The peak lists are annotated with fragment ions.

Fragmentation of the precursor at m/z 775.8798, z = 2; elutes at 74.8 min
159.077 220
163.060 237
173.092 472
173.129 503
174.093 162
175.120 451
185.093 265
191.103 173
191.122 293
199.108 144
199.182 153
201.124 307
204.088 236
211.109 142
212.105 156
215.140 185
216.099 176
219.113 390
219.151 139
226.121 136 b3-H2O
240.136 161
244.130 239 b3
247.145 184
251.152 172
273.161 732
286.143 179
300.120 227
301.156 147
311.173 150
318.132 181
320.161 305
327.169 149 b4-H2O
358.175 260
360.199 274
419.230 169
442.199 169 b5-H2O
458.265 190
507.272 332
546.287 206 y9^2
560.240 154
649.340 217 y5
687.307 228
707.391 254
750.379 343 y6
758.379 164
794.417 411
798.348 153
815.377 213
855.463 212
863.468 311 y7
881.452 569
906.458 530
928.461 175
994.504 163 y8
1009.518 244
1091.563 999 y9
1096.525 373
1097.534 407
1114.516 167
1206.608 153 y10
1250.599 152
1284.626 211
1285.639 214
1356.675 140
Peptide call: AATTDPMLTC[+57.0215]LQTK
Estimated confidence: confident
Theoretical neutral mass: 1549.7480 Da; Mass error: -1.9 ppm; Protein: Ubiquitin carboxyl-terminal hydrolase MINDY (101740373, A0A8R2AM44); Location: 402-415; Protein's organism: Bombyx mori

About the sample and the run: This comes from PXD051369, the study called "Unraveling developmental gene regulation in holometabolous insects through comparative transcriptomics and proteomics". The sample material stems from Bombyx mori. Experimental condition: material: whole animal; time: egg, freshly laid (white); stage: egg. The peptides result from digestion with trypsin. The peptide ions were fragmented by HCD; the mass spectrometer was Orbitrap Exploris 480.